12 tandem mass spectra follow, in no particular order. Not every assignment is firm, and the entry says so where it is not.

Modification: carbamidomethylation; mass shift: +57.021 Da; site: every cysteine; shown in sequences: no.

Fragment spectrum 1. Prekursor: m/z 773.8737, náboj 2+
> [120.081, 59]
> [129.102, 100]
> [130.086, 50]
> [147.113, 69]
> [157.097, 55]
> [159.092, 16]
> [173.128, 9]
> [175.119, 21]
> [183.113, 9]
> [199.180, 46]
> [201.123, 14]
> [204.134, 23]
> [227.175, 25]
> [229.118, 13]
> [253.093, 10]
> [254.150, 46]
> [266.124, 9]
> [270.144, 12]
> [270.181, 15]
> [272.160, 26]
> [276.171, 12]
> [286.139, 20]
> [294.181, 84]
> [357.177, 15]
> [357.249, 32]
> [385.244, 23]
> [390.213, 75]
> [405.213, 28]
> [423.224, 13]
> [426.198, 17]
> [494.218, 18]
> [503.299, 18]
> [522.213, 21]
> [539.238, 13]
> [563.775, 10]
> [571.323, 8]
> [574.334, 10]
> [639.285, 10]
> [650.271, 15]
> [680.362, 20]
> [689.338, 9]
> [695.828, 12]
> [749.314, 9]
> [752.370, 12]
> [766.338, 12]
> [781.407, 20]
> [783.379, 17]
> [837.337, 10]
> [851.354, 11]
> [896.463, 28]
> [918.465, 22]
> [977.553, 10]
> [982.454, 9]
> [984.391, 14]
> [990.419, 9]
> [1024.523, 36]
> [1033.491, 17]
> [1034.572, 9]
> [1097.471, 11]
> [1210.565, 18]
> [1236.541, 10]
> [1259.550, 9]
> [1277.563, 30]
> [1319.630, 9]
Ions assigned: 120.08: immonium F | 129.10: a1 | 130.09: y1-NH3 | 147.11: y1 | 157.10: b1 | 173.13: int. TV-CO | 183.11: int. TV-H2O | 201.12: int. TV | 229.12: int. LD | 253.09: int. DH | 270.18: b2 | 276.17: y2-H2O | 294.18: y2 | 405.21: y3-H2O | 423.22: y3 | 639.29: y11(2+) | 680.36: y6 | 695.83: y12(2+) | 766.34: b6 | 781.41: y7 | 918.47: y8 | 1033.49: y9 | 1259.55: y11-H2O | 1277.56: y11
Top candidate: [Carbamyl]-LLDEDHTGTVEFK (secure)
Source protein: Cornulin (CRNN, Q9UBG3)
Protein positions: 60-72

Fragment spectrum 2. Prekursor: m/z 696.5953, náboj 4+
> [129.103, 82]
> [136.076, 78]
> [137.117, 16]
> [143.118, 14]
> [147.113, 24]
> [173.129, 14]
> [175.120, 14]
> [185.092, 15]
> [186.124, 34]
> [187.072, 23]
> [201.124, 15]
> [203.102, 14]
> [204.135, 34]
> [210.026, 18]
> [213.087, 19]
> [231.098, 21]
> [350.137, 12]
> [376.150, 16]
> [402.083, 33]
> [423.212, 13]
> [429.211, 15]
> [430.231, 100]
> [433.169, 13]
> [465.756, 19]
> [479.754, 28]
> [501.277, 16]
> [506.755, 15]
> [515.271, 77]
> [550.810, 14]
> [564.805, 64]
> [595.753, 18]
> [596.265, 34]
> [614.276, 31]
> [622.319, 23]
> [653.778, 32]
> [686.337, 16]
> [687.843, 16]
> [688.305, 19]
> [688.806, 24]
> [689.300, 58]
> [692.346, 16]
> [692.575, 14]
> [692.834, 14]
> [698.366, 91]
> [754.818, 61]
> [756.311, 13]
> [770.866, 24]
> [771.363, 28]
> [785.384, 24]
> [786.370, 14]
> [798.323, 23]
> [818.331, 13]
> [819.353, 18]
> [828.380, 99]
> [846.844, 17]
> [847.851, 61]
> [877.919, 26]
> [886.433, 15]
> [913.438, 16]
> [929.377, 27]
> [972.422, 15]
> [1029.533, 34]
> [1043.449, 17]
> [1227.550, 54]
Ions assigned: 129.10: y1-H2O | 147.11: y1 | 185.09: int. DP-CO | 186.12: b2 | 187.07: int. GE | 204.14: y2 | 213.09: int. DP | 423.21: b8(2+) | 430.23: y4 | 479.75: b9(2+) | 506.76: b10-NH3(2+) | 515.27: b10(2+) | 564.81: b11(2+) | 614.28: y12(2+) | 622.32: b12(2+) | 770.87: y16(2+) | 771.36: y16(2+) M+1 | 785.38: b24(3+) | 828.38: y17(2+) | 877.92: y18(2+) | 913.44: y19(2+) | 1029.53: b10 | 1227.55: y12
Top candidate: KGESRSEALAVDGAGKPGAEEAQDPEGK (probable)
Source protein: Chromogranin-A (CHGA, P10645)
Protein positions: 267-294

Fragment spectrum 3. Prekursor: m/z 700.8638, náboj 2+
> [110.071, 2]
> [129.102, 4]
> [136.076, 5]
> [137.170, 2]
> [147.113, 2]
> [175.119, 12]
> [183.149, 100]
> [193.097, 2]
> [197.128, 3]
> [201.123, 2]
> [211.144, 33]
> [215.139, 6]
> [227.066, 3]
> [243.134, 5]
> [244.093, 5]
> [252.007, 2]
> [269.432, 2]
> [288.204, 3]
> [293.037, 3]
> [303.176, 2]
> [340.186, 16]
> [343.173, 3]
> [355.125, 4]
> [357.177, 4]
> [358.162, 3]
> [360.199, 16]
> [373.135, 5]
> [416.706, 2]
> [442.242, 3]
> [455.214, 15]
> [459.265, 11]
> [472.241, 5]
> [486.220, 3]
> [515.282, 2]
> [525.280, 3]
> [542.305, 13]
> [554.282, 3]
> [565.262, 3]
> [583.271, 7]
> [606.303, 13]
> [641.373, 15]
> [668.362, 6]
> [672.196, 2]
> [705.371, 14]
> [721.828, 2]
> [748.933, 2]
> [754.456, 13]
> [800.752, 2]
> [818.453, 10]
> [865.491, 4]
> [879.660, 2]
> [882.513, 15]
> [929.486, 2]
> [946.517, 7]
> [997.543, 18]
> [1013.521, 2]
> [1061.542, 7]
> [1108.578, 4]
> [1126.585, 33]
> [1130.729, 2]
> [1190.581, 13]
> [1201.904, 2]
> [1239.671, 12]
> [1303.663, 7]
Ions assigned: 175.12: y1 | 183.15: a2 | 211.14: b2 | 215.14: int. LE-CO | 243.13: int. LE | 244.09: int. DQ | 303.18: y2 | 340.19: b3 | 343.17: y3-NH3 | 355.13: int. EDQ-H2O | 357.18: int. DQL | 358.16: int. LED | 360.20: y3 | 373.14: int. EDQ | 442.24: y4-NH3 | 455.21: b4 | 459.27: y4 | 486.22: int. LEDQ | 542.31: y5-CH4SO | 565.26: b5-H2O | 583.27: b5 | 606.30: y5 | 641.37: y6-CH4SO | 705.37: y6 | 754.46: y7-CH4SO | 818.45: y7 | 882.51: y8-CH4SO | 929.49: y8-NH3 | 946.52: y8 | 997.54: y9-CH4SO | 1061.54: y9 | 1126.59: y10-CH4SO | 1190.58: y10 | 1239.67: y11-CH4SO | 1303.66: y11
Top candidate: PLEDQLVM[Oxidation]VGQR (secure)
Source protein: Myosin-binding protein C, cardiac-type (MYBPC3, Q14896)
Protein positions: 459-470

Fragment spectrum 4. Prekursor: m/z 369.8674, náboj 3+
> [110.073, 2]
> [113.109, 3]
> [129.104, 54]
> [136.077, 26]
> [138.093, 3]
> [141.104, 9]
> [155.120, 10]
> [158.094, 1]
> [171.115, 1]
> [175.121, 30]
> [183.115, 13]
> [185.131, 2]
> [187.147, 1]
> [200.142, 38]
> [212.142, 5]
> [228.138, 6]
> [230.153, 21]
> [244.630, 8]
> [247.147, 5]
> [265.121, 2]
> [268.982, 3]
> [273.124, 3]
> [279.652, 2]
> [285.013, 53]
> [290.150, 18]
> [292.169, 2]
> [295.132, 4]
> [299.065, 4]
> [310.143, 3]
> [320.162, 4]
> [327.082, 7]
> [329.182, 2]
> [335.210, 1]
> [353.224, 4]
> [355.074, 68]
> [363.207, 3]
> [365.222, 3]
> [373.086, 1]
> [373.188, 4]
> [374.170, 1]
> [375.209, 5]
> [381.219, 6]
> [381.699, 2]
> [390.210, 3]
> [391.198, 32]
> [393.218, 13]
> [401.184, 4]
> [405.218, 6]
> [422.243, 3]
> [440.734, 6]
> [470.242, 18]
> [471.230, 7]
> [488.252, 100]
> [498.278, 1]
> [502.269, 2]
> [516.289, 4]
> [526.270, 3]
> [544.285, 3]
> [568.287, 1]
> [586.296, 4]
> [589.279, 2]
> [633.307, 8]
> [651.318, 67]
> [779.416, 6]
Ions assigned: 136.08: immonium Y | 158.09: y1-NH3 | 175.12: y1 | 200.14: a2 | 212.14: int. TK-H2O | 228.14: b2 | 230.15: int. TK | 244.63: y4(2+) | 273.12: y2-NH3 | 290.15: y2 | 292.17: int. KY | 329.18: b3 | 373.19: y3-H2O | 374.17: y3-NH3 | 375.21: int. TKY-H2O | 381.70: y6-NH3(2+) | 390.21: y6(2+) | 391.20: y3 | 393.22: int. TKY | 440.73: y7(2+) | 470.24: y4-H2O | 471.23: y4-NH3 | 488.25: y4 | 633.31: y5-H2O | 651.32: y5 | 779.42: y6
Top candidate: NLTKYPTDR (secure)
Source protein: Integrator complex subunit 4 (INTS4, Q96HW7)
Protein positions: 492-500

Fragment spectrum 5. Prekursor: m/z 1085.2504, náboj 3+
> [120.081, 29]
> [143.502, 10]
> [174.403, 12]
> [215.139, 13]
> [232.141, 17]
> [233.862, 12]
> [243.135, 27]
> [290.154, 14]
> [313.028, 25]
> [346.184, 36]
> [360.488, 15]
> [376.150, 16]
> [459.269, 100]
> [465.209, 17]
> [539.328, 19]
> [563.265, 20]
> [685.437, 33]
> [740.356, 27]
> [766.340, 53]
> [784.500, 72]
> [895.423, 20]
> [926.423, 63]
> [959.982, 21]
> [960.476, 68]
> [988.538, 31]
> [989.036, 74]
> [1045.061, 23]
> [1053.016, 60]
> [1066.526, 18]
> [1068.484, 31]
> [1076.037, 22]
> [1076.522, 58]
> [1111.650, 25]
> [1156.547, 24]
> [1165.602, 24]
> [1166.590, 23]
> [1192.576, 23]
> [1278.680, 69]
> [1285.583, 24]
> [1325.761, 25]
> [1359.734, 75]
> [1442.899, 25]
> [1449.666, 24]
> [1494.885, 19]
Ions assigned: 120.08: immonium F | 232.14: y2 | 346.18: y3 | 376.15: b3-NH3 | 459.27: y4 | 685.44: y6 | 740.36: b6 | 784.50: y7 | 988.54: y18(2+) | 1066.53: b10 | 1111.65: y10 | 1165.60: b11 | 1278.68: b12 | 1325.76: y12
Top candidate: TQYSFITGPAVIPGYFSVDVNNVVLILNGR (probable)
Source protein: Ribitol-5-phosphate xylosyltransferase 1 (RXYLT1, Q9Y2B1)
Protein positions: 140-169

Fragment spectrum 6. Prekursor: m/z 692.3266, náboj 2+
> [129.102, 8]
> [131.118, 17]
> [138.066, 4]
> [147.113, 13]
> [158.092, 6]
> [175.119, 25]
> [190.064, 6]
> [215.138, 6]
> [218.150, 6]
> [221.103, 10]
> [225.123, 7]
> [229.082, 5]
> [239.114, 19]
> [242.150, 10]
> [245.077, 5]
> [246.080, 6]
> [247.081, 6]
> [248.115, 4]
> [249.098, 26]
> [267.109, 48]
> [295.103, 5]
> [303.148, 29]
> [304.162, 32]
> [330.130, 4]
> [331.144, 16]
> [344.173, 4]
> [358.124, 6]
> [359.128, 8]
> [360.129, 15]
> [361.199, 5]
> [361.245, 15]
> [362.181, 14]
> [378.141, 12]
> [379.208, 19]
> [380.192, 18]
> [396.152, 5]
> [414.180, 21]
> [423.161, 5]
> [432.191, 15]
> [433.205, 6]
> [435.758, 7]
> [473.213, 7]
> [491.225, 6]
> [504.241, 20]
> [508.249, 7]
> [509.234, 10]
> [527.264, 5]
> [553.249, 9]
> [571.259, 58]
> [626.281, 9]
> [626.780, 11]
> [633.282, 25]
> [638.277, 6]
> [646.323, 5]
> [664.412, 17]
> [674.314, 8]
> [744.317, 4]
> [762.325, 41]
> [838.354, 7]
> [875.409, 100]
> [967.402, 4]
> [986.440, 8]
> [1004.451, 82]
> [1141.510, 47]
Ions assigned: 158.09: y1-NH3 | 175.12: y1 | 225.12: b2-NH3 | 239.11: int. HE-CO | 242.15: b2 | 249.10: int. HE-H2O | 267.11: int. HE | 304.16: y2 | 330.13: int. EEA | 361.20: b3-H2O | 362.18: b3-NH3 | 379.21: b3 | 380.19: int. HEL | 433.21: y3 | 491.23: b4-NH3 | 504.24: y4 | 508.25: b4 | 509.23: int. HELE | 571.26: y9(2+) | 626.28: y10-H2O(2+) | 626.78: y10-NH3(2+) | 633.28: y5 | 744.32: y6-H2O | 762.33: y6 | 875.41: y7 | 986.44: y8-H2O | 1004.45: y8 | 1141.51: y9
Top candidate: LQHELEEAEER as its M+1 isotope (probable)

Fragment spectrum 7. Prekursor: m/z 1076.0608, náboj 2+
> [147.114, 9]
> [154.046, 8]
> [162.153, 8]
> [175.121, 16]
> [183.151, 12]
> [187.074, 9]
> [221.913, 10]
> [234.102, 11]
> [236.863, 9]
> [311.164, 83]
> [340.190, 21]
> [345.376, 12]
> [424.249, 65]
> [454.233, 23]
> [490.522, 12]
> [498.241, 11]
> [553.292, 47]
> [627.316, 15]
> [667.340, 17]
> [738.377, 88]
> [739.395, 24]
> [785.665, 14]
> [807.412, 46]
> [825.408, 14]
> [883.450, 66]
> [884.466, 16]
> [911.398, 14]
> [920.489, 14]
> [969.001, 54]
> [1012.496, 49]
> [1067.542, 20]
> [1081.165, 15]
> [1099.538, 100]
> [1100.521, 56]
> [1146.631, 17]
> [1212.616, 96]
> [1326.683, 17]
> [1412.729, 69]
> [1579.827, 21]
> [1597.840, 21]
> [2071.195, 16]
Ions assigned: 175.12: y1 | 340.19: int. PLE | 454.23: int. PLEN | 498.24: y4 | 739.40: b7 | 883.45: y8 | 920.49: y17(2+) | 969.00: y18(2+) | 1012.50: y9 | 1067.54: p-NH3(2+) | 1099.54: y10 | 1212.62: y11 | 1412.73: b14 | 1579.83: y15-H2O | 1597.84: y15
Top candidate: TLPLENASILSEGSLQEGHR (probable)
Source protein: Probable RNA-binding protein 18 (RBM18, Q96H35)
Protein positions: 7-26

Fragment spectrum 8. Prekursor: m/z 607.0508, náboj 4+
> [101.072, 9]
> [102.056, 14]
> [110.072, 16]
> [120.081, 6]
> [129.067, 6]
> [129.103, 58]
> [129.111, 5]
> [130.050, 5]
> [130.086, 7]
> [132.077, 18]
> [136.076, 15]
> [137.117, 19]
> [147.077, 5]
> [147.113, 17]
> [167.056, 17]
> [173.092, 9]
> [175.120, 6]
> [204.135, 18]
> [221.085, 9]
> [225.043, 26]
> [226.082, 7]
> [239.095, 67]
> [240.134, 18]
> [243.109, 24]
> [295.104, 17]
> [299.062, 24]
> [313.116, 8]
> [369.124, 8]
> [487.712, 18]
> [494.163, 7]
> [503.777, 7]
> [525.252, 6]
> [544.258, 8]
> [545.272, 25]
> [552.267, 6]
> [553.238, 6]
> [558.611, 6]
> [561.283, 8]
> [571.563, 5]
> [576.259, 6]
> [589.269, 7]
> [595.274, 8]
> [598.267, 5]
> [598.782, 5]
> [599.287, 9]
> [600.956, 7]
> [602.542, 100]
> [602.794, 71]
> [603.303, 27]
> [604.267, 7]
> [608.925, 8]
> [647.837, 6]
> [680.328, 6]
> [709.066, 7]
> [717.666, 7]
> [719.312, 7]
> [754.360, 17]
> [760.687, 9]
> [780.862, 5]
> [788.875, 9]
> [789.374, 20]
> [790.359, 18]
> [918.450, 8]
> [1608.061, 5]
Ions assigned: 101.07: immonium Q | 102.06: a1 | 110.07: immonium H | 129.10: y1-H2O | 130.09: y1-NH3 | 147.11: y1 | 204.14: y2 | 240.13: b2-H2O | 503.78: b8(2+) | 561.28: b9(2+) | 602.54: p-H2O(4+) | 602.79: p-NH3(4+) | 680.33: y17(3+) | 719.31: y6 | 754.36: b12(2+) | 790.36: y7 | 918.45: y8
Top candidate: EKEHQVVRN[Deamidated]EEQKAEQEEGK (uncertain); else EKEHQVVRNEEQ[Deamidated]KAEQEEGK (outside chance); else EKEHQVVRNEEQKAEQEEGK as its M+1 isotope (outside chance); else EKEHQ[Deamidated]VVRNEEQKAEQEEGK (outside chance)
Source protein: Pinin (PNN, Q9H307)
Protein positions: 292-311

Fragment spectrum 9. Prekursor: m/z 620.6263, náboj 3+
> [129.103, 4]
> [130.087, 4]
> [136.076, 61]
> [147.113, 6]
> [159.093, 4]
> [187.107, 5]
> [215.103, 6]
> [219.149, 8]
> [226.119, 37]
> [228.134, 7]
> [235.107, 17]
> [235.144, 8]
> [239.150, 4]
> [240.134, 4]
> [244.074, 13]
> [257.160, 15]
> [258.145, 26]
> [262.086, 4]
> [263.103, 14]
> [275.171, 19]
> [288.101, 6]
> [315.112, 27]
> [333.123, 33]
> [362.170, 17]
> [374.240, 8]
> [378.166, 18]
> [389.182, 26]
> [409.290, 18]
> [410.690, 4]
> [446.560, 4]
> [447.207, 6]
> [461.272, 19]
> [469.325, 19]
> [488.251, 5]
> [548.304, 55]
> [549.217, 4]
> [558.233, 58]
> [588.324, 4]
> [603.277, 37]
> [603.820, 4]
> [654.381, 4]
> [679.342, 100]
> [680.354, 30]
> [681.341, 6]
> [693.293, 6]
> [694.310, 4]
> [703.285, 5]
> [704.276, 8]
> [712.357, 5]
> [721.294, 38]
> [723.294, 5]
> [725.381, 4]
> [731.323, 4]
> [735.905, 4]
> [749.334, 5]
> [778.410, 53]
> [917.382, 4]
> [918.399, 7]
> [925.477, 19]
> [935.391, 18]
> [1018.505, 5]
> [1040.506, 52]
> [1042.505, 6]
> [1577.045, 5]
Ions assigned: 129.10: y1-H2O | 130.09: y1-NH3 | 136.08: immonium Y | 147.11: y1 | 187.11: int. SV | 215.10: int. VD | 226.12: int. PQ | 228.13: int. VQ | 235.11: int. DF-CO | 244.07: b2-H2O | 257.16: y2-H2O | 258.15: y2-NH3 | 262.09: b2 | 263.10: int. DF | 275.17: y2 | 315.11: b3-H2O | 333.12: b3 | 362.17: int. VDF | 374.24: y3 | 378.17: int. YVD | 389.18: int. PQY | 461.27: y4 | 488.25: int. PQYV | 548.30: y5 | 558.23: b5 | 603.28: int. PQYVD | 679.34: y6 | 703.29: b6-H2O | 704.28: b6-NH3 | 721.29: b6 | 778.41: y7 | 917.38: b8-H2O | 925.48: y8 | 935.39: b8 | 1040.51: y9
Top candidate: CTAPQYVDFVMSSVQK (secure)
Source protein: MOB kinase activator 2 (MOB2, Q70IA6)
Protein positions: 105-120

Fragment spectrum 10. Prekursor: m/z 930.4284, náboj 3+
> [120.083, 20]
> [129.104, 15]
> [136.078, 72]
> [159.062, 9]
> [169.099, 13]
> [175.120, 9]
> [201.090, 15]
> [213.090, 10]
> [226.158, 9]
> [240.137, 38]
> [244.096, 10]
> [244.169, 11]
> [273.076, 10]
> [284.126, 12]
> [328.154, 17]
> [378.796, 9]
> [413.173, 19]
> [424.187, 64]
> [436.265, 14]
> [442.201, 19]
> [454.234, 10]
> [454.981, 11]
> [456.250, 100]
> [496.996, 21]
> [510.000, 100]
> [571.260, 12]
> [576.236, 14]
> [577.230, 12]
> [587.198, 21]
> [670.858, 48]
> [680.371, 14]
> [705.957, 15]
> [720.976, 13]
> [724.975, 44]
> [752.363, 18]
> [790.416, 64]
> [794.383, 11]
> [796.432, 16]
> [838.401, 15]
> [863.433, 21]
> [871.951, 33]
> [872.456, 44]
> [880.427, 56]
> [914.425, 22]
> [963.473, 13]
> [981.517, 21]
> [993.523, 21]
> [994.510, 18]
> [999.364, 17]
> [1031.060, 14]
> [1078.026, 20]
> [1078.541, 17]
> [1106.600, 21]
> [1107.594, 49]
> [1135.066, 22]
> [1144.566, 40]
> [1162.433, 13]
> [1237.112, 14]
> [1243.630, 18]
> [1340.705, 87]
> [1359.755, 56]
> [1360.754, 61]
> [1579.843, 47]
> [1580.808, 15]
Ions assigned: 120.08: immonium F | 129.10: y1-H2O | 136.08: immonium Y | 240.14: int. PAA | 284.13: int. PDA | 413.17: int. PDAE | 456.25: y4 | 576.24: int. PDAEY | 670.86: y11(2+) | 790.42: y14(2+) | 863.43: y15-NH3(2+) | 871.95: y15(2+) | 872.46: y15(2+) M+1 | 963.47: y17-NH3(2+) | 981.52: y8 | 1078.03: y19(2+) | 1135.07: y20(2+) | 1144.57: y9 | 1243.63: y10 | 1340.71: y11 | 1579.84: y14
Top candidate: [Acetyl]-MM[Oxidation]AENPDAEYPAAPVYSYFKPPDK (favoured); else [Acetyl]-M[Oxidation]MAENPDAEYPAAPVYSYFKPPDK (outside chance)
Localization is not certain.
Source protein: Probable RNA-binding protein 18 (RBM18, Q96H35)
Protein positions: 152-175

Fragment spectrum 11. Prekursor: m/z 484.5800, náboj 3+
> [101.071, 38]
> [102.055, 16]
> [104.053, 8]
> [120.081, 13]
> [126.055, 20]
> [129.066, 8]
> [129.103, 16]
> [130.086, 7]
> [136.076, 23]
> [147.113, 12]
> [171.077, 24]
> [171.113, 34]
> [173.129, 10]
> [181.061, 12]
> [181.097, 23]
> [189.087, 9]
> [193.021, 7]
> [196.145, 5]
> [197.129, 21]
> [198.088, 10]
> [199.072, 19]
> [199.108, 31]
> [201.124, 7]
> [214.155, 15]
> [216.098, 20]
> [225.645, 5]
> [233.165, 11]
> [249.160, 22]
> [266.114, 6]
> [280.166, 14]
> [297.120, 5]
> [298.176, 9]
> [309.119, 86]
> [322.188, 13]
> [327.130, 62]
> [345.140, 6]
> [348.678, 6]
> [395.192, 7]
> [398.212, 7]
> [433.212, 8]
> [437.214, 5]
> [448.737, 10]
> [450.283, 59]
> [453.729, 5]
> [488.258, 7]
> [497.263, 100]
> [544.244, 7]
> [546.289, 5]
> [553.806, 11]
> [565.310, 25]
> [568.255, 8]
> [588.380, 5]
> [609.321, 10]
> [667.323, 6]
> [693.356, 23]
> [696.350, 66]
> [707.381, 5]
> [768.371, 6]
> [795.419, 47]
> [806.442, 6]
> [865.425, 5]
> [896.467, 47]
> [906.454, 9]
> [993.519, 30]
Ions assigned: 101.07: immonium Q | 102.06: a1 | 104.05: immonium M | 120.08: immonium F | 129.10: y1-H2O | 130.09: y1-NH3 | 147.11: y1 | 171.11: int. PT-CO | 173.13: int. TV-CO | 181.10: int. PT-H2O | 189.09: a2 | 198.09: int. SQ-H2O | 199.07: b2-H2O | 199.11: int. PT | 201.12: int. TV | 216.10: int. SQ | 225.65: y3(2+) | 280.17: int. PTV-H2O | 298.18: int. PTV | 327.13: b3-H2O | 345.14: b3 | 348.68: y5(2+) | 398.21: y6(2+) | 448.74: y7(2+) | 450.28: y3 | 488.26: y8-H2O(2+) | 497.26: y8(2+) | 544.24: int. PTVMD | 553.81: y9(2+) | 565.31: y4 | 609.32: y10-NH3(2+) | 696.35: y5 | 795.42: y6 | 896.47: y7 | 993.52: y8
Top candidate: ESQLPTVMDFRK as its M+1 isotope (probable)
Source protein: Apolipoprotein B-100 (APOB, P04114)
Protein positions: 621-632

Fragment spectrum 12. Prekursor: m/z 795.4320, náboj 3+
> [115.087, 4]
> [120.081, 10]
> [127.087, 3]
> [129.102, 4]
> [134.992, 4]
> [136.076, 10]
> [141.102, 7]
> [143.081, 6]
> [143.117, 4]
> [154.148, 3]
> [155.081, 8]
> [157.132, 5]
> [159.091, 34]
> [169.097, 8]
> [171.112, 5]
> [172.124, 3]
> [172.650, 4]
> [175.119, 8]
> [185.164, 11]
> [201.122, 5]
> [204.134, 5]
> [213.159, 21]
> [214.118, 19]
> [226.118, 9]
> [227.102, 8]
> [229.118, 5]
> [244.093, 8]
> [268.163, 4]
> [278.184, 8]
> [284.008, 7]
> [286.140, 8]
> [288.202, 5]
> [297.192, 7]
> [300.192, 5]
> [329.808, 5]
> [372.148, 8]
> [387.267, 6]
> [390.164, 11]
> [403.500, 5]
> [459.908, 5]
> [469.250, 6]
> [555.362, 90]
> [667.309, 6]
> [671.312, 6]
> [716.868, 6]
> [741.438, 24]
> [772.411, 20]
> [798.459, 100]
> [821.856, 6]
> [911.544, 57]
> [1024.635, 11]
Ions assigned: 136.08: immonium Y | 141.10: int. PA-CO | 143.12: int. LG-CO | 159.09: immonium W | 169.10: int. PA | 171.11: int. LG | 175.12: y1 | 185.16: a2 | 201.12: int. LS | 213.16: b2 | 227.10: int. PE | 244.09: int. DQ | 268.16: int. PAV | 278.18: y5(2+) | 288.20: y2 | 300.19: b3 | 372.15: int. DQQ | 387.27: y3 | 390.16: int. PEY | 555.36: y5 | 741.44: y6 | 798.46: y7 | 911.54: y8 | 1024.64: y9
Top candidate: VLSPEYLWDQQLLGWPAVLR as its M+1 isotope (probable)
Source protein: Histo-blood group ABO system transferase (ABO, P16442)
Protein positions: 318-337

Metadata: The sample derives from Homo sapiens. enzyme=trypsin. Fragment ions were generated by HCD.